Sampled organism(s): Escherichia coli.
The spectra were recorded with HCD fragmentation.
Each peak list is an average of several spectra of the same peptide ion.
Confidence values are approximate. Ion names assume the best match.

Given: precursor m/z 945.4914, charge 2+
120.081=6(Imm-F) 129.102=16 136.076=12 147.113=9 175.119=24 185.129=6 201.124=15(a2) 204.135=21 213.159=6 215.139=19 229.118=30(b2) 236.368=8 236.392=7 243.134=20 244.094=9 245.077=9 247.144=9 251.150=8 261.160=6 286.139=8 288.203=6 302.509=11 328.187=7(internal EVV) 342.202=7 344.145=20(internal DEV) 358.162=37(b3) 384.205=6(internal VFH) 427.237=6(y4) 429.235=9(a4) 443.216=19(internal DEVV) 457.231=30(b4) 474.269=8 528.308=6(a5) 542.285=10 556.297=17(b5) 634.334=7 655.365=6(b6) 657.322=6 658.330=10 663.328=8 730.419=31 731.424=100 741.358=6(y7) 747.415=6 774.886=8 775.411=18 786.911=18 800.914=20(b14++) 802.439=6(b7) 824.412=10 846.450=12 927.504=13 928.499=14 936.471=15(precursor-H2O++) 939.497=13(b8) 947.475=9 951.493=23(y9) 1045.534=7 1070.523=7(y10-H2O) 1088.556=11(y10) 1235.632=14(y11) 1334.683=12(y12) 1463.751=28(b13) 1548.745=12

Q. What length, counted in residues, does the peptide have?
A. Peptide length = 17 residues.

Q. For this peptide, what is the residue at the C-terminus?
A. It is serine (S).

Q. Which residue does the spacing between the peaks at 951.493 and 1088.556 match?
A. Here the gap is 137.063, a match for histidine (H) with its residue mass of 137.059.

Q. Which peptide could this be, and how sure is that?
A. IDEVVVFHPLGEQHIAS - firm

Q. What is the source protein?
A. Chaperone protein ClpB (clpB, P63284), residues 757 to 773.

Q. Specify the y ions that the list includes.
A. y4, y7, y9, y10, y11 and y12.

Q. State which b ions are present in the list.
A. b2, b3, b4, b5, b6, b7, b8, b13 and b14.